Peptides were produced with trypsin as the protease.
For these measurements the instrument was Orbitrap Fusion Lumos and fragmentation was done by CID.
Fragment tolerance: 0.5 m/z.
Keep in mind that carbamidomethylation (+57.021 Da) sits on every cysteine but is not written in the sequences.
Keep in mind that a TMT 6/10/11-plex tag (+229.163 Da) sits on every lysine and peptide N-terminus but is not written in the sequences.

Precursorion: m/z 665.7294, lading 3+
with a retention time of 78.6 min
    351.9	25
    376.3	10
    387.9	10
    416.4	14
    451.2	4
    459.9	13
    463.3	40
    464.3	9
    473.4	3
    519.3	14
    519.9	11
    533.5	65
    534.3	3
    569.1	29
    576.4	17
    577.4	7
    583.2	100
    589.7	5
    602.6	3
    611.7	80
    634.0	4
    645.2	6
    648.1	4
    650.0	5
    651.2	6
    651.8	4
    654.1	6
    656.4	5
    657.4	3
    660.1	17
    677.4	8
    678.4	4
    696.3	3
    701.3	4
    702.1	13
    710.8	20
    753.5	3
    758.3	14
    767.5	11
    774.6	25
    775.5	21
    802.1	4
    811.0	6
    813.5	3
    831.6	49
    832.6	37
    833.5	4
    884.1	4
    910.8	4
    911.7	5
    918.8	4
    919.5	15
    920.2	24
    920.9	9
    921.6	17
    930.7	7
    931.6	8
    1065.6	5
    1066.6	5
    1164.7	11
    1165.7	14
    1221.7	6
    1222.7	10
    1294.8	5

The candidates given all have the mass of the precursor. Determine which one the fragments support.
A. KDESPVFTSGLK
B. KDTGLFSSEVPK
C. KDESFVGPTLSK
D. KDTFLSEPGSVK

Answer: C, KDESFVGPTLSK. Count the b and y ions that match: 10 for A, 7 for B, 21 for C and 3 for D.

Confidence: 99%
Assigned peaks: y9++ or b6++ 583.2, b7++ 611.7, b5++ 533.5, y6 or b3 831.6, y2 463.3, b2++ 351.9, y5 774.6, b9++ 710.8, y3 576.4, y6++ or b3++ 416.4, b4++ 459.9, y9 or b6 1164.7, y1 376.3, y5++ 387.9, y2 iso1 464.3, y4 677.4, y7 930.7, y3 iso1 577.4, b7 1221.7, b5 1065.6, y4 iso1 678.4